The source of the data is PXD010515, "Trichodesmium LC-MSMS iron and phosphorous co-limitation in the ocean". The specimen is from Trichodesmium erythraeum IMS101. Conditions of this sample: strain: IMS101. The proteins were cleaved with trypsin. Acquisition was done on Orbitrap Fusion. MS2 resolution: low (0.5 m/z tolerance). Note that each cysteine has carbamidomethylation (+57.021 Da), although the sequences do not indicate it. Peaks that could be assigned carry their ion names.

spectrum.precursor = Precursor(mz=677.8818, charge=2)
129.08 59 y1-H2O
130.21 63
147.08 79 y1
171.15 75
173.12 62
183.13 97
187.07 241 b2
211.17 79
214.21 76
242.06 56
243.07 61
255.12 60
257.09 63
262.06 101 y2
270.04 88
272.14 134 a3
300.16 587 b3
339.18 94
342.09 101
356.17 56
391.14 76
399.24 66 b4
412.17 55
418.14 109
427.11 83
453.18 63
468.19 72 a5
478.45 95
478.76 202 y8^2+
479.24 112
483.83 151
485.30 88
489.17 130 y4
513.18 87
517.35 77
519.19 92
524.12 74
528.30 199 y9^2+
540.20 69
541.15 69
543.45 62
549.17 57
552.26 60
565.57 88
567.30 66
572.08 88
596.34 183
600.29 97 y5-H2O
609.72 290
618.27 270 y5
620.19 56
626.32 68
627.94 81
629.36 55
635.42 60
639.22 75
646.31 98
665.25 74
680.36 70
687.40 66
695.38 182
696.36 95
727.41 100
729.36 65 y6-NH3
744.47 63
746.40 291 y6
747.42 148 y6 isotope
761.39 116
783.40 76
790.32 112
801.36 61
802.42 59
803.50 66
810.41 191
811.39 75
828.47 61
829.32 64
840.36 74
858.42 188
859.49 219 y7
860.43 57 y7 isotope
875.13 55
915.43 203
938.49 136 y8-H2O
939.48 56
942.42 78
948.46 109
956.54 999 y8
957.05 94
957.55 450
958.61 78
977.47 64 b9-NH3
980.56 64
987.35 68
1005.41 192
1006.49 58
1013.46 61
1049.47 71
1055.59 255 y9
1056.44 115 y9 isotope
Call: DAIVPLKEQVDK
Match confidence: 99%
Modified residues: none
Elemental formula: C60H103N15O20
Mass error: -1.0 ppm
Share of listed intensity explained: 39%
Backbone bonds with an ion: 9 of 11
From protein: Acetyl-coenzyme A synthetase (acsA, Q112I3)
Residues: 200-211
Organism: Trichodesmium erythraeum